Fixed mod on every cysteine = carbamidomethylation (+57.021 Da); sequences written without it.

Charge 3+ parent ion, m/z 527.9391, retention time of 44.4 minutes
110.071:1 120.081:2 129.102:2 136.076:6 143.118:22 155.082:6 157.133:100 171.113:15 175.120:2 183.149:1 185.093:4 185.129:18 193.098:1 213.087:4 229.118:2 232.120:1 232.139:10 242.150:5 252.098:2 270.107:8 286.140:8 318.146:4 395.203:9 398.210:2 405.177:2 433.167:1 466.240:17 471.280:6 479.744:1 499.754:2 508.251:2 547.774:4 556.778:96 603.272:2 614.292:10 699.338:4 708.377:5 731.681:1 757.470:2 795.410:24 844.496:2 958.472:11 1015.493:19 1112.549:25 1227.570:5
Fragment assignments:
- 136.076: immonium Y
- 143.118: int IG-28
- 155.082: int PG
- 157.133: a2
- 171.113: int IG
- 175.120: y1
- 185.093: int DP-28
- 185.129: b2
- 213.087: int DP
- 229.118: int ID
- 232.139: y2
- 242.150: b3
- 270.107: int DPG
- 286.140: int GID
- 318.146: int PGY
- 395.203: y3
- 398.210: y6^2
- 405.177: int PGYS
- 466.240: y4
- 479.744: y7^2
- 508.251: y8^2
- 547.774: y9-18^2
- 556.778: y9^2
- 614.292: y10^2
- 699.338: y12^2
- 708.377: y5
- 795.410: y6
- 958.472: y7
- 1015.493: y8
- 1112.549: y9
- 1227.570: y10
Sequence: AIGIDPGYSK[GG]AYGR (0.99)
Theoretical neutral mass: 1580.7947 Da; Intensity explained: 94%; Bond coverage: 12 of 13; Source protein: Small glutamine-rich tetratricopeptide repeat-containing protein alpha (Sgta, Q8BJU0); Location: 152-165; Protein's organism: Mus musculus

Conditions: Organism(s): Mus musculus. Sample conditions: material: macrophages; treatment: interleukin-4; extract: K-ε-GG ubiquitin remnant peptide enrichment. The peptides result from digestion with trypsin. For these measurements the instrument was Q Exactive and fragmentation was done by HCD.